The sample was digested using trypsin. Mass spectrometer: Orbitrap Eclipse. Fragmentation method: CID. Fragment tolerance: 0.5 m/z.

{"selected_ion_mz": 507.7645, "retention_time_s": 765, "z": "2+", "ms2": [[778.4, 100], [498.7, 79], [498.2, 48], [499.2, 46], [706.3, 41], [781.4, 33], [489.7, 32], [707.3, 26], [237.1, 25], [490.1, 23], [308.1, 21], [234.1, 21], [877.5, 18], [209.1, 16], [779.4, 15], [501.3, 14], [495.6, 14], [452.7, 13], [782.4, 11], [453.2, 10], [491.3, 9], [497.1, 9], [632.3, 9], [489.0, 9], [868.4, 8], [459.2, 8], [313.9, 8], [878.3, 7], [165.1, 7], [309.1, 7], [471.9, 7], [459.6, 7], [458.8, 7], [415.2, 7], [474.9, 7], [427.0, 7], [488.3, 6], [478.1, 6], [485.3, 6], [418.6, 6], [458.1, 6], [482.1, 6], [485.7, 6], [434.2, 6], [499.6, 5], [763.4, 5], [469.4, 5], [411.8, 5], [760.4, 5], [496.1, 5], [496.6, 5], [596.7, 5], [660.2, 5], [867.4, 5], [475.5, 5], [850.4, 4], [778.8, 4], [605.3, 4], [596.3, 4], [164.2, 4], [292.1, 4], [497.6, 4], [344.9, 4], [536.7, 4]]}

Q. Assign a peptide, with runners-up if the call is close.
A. {"HVTLNTDSK": 0.98}

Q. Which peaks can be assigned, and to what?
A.
234.1 → y2
778.4 → y7
877.5 → y8
237.1 → b2
781.4 → b7
868.4 → b8
760.4 → y7-18
763.4 → b7-18
850.4 → b8-18
209.1 → a2
498.7 → precursor-18(2+)
782.4 → b7+i

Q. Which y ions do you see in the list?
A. y2, y7 and y8.

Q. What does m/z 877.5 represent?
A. m/z 877.5 is labelled y8, which refers to the last 8 residues (VTLNTDSK), charge 1+.

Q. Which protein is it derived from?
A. Lipase (Gm8978, A0A494BBH0), residues 125 to 133 (shared; other genes: 1).